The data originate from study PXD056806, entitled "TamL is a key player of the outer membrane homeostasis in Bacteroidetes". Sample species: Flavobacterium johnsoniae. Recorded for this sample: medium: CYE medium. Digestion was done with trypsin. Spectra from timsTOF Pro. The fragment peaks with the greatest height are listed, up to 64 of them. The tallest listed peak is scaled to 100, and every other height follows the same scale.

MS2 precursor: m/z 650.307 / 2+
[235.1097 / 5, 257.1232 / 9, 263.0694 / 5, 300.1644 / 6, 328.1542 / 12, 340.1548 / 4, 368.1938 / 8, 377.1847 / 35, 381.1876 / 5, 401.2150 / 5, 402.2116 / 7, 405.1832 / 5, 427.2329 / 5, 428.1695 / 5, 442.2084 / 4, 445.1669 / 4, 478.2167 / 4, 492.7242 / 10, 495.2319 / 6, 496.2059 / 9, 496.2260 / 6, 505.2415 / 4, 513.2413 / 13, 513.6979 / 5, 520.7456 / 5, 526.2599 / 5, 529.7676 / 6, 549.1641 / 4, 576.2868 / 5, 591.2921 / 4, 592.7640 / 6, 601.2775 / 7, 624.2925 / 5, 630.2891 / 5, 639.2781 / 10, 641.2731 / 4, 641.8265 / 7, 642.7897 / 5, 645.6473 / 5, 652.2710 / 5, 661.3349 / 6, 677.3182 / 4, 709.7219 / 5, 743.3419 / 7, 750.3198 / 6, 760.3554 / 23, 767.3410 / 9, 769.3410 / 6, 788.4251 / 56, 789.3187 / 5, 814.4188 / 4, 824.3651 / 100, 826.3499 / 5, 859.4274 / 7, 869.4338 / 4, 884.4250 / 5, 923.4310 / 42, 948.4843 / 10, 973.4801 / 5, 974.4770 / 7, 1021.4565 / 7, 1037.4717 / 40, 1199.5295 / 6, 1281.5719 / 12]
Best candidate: VYNVGQDM(ox)MVK
ID confidence: 55%
Other candidates: VYNVGQDMM(ox)VK (prob. 40%)
Positional isomers that this scan does not fully resolve.
Assignments (first sequence): 639.2781: y5 | 767.3410: y6 | 824.3651: y7 | 923.4310: y8 | 1037.4717: y9 | 377.1847: b3 | 661.3349: b6 | 750.3198: y6-NH3 | 859.4274: y8-CH4SO | 973.4801: y9-CH4SO